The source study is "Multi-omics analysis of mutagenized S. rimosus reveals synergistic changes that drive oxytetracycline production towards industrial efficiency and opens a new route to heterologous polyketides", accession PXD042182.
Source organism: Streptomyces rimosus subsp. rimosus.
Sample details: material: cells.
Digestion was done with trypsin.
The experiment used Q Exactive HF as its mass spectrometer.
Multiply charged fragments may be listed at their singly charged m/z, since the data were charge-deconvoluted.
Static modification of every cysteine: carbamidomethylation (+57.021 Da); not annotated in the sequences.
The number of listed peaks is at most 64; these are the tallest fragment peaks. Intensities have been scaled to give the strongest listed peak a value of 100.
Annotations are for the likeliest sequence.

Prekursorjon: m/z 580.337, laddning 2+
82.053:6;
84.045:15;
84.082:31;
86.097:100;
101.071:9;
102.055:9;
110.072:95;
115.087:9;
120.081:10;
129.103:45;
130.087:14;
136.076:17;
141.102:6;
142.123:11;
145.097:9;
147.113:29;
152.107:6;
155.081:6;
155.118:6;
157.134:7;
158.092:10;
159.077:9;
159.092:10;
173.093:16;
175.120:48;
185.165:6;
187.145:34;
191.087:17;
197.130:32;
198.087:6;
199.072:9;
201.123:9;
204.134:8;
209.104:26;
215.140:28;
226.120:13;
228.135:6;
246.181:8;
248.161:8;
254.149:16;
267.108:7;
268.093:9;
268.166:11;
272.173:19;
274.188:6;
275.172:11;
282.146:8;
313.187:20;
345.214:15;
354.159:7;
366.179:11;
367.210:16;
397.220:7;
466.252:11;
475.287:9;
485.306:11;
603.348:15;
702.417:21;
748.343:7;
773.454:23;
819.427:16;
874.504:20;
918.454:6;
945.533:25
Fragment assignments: 86.097 is imm L/I, 129.103 is y1-H2O, 187.145 is a2, 197.130 is b2-H2O, 84.082 is imm K-NH3, 147.113 is y1, 215.140 is b2, 945.533 is y10, 773.454 is y8, 702.417 is y7, 874.504 is y9, 84.045 is imm Q-NH3, 603.348 is y6, 130.087 is y1-NH3, 275.172 is y3, 268.166 is b3-H2O, 475.287 is y5, 201.123 is y2-NH3, 101.071 is imm Q, 228.135 is VGA internal
Proposed sequence: LTATAVQTVGAK
Certainty: almost certain
Monoisotopic mass: 1158.6608 Da
Share of listed intensity explained: 46%
Bond coverage: 8 of 11
Protein: O-methyltransferase (SRIMR7_04650, A0ABY3YVP9)
Precursor neutral mass: 1158.659 Da